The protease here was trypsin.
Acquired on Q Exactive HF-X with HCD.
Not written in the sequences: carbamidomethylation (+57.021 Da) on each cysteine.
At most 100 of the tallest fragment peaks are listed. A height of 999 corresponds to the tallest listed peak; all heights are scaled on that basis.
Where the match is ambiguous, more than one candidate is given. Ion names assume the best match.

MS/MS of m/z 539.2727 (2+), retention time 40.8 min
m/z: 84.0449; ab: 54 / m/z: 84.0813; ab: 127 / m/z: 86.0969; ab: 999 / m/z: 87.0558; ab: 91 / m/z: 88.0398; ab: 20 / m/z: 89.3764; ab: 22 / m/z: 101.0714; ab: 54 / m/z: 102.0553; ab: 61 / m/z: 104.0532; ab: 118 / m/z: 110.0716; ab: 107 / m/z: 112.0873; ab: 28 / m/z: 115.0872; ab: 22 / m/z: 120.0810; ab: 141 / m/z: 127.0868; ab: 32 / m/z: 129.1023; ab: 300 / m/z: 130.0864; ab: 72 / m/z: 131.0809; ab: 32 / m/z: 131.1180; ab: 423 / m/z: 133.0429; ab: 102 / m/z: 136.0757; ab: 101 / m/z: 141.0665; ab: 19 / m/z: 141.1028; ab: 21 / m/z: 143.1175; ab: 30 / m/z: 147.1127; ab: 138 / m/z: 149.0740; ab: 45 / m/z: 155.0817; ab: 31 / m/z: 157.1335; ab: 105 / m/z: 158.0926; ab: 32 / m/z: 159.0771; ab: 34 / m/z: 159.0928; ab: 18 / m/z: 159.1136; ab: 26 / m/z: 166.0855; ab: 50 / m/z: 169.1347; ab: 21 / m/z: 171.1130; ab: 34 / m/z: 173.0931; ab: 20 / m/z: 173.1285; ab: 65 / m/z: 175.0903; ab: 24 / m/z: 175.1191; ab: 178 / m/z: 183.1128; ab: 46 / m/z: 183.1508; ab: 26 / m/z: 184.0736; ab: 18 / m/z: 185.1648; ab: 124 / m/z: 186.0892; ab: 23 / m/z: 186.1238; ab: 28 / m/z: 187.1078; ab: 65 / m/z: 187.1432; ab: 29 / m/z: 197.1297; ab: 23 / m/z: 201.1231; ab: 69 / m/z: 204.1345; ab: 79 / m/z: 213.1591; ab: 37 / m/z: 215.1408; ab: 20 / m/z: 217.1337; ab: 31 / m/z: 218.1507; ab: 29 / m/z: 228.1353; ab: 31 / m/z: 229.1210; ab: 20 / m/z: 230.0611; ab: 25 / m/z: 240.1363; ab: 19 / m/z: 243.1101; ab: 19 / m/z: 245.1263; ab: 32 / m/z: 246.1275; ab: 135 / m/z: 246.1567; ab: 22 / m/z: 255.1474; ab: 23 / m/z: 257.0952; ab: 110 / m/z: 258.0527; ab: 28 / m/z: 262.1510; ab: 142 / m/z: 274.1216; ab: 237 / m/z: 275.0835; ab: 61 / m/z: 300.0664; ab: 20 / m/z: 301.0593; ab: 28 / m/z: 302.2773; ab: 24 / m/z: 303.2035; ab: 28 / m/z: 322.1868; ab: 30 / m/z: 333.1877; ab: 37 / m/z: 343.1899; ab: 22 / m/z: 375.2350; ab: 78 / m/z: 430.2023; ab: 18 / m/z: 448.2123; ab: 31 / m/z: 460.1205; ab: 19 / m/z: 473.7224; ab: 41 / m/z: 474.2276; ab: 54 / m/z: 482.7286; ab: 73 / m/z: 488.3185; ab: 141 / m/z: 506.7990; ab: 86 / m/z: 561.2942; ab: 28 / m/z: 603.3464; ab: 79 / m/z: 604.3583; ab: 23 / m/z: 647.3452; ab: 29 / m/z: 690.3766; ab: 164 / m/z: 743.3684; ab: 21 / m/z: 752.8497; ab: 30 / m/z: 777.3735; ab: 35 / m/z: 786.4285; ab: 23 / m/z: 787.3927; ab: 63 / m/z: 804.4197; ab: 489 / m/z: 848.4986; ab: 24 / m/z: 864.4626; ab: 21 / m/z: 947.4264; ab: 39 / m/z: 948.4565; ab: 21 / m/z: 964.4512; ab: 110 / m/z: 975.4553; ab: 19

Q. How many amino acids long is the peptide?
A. 9 residues in total.

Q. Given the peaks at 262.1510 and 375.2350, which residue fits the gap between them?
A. Measured gap 113.0840 versus residue mass 113.0841: a match to leucine or isoleucine (L/I).

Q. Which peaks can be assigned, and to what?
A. 175.1191: y1, 262.1510: y2, 375.2350: y3, 488.3185: y4, 603.3464: y5, 690.3766: y6, 804.4197: y7, 964.4512: y8, 482.7286: y8^2, 274.1216: b2, 158.0926: y1-17, 245.1263: y2-17, 787.3927: y7-17, 947.4264: y8-17, 473.7224: y8-18^2, 246.1275: a2, 173.1285: int(LS-28), 183.1128: int(LS-18), 201.1231: int(LS), 86.0969: immonium L/I, 87.0558: immonium N, 88.0398: immonium D, 112.0873: immonium R-17, 133.0429: immonium C(cam)

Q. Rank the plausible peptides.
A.
1. LCNSDLLSR - 0.99

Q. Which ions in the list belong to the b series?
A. b2.

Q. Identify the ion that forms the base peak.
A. m/z 86.0969 is identified as immonium L/I, representing the immonium ion of leucine or isoleucine.

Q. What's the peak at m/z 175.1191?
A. The annotation at m/z 175.1191 is y1, which stands for the last residue (R), charge 1+.

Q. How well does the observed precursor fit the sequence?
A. The calculated m/z is 539.2715, so the error is +2.2 ppm.